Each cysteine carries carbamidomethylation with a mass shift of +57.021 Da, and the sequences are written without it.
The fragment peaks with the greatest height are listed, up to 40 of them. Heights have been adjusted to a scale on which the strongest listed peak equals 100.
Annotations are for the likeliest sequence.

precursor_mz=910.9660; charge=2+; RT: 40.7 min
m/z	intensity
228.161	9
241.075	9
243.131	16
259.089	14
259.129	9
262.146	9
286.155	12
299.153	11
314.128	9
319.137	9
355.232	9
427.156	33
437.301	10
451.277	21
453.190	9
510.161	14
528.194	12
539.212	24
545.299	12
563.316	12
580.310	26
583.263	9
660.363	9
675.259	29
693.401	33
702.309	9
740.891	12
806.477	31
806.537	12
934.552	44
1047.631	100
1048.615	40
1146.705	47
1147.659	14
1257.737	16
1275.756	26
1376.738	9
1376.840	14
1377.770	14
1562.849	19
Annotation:
y8+	1047.631
y9+	1146.705
y7+	934.552
y5+	693.401
b4-H2O+	427.156
y6+	806.477
b6+	675.259
y4+	580.310
y10+	1275.756
y3+	451.277
y13+	1562.849
y10-H2O+	1257.737
b2+	259.089
b5-H2O+	528.194
y11+	1376.738
b2-H2O+	241.075
int(LQI)	355.232
Assignment: EEADTEVLQILELYR - 0.99
Modifications: none
Chemical formula: C80H129N19O29
Cleavages seen: 10 of 14
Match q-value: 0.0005
Protein: proline--tRNA ligase (COLO4_23130, A0A1R3II97)
Residues: 197-211
Species: Corchorus olitorius

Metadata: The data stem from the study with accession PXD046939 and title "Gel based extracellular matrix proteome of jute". The sample was obtained from Corchorus olitorius. Sample conditions: strain: O-4; material: seedling. Proteins were digested with trypsin. The instrument was TripleTOF 6600.